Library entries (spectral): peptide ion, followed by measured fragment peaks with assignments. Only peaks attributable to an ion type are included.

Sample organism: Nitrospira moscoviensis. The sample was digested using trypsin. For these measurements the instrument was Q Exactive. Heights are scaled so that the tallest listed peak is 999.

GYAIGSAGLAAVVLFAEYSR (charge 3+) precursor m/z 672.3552
- 158.090: 158 "y1-NH3"
- 175.118: 215 "y1"
- 193.097: 900 "a2"
- 221.091: 999 "b2"
- 292.127: 887 "b3"
- 408.188: 249 "y3-NH3"
- 425.214: 241 "y3"
- 554.250: 335 "y4"
- 625.293: 749 "y5"
- 772.358: 994 "y6"
- 885.444: 646 "y7"
- 984.507: 521 "y8"
- 1225.645: 209 "y11"
Estimated probability: 99%